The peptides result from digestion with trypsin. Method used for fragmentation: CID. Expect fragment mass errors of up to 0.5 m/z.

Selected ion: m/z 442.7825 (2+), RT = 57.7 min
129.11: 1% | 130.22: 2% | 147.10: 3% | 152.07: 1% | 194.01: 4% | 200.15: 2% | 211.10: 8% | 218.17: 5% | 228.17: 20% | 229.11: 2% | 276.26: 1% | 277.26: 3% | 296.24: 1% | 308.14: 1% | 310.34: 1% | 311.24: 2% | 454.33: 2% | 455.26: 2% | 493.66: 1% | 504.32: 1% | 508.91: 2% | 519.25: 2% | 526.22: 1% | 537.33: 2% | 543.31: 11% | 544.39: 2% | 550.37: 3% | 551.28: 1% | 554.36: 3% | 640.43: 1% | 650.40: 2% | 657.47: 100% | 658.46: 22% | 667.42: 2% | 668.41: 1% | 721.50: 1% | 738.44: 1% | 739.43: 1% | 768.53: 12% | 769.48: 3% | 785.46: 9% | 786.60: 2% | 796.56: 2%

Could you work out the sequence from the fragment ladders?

The precursor, m/z 442.7825 with charge state 2+, has neutral mass 883.550 Da.

y series (read from the C-terminus; start 19.018, water plus a proton):
y1 147.10: +128.08 = K/Q
y2 218.17: +71.07 = A
y? 543.31: +325.14 = an unread stretch
y? 657.47: +114.16 = N
y? 785.46: +127.99 = K/Q
From the final y ion to the whole peptide (MH+): 99.10 = V

The b series is read from the N-terminus and starts from a proton (1.007):
b2 228.17: +227.16 = maybe A + R, or K/Q + V, or L/I + N; order not shown
b4 455.26: +227.09 = maybe A + R, or K/Q + V, or L/I + N; order not shown
b5 554.36: +99.10 = V
b6 667.42: +113.06 = L/I
Remaining mass between the last b ion and MH+ - H2O: 199.13 = maybe A + K/Q; order not shown

Across the two ladders, b 455.26 to the complement of y 543.31: 113.00 = L/I

Assigned peptide VQNLVLAK, theoretical mass 883.549 Da. These steps cannot tell L from I or K from Q.

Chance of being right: 0.99
Assignments: y1 147.10 | b2-17 211.10 | y2 218.17 | b2 228.17 | b4 455.26 | b5-17 537.33 | y5 543.31 | y5+i 544.39 | b5 554.36 | y6 657.47 | y6+i 658.46 | b6 667.42 | b6+i 668.41 | y7-17 768.53 | y7-17+i 769.48 | y7 785.46 | y7+i 786.60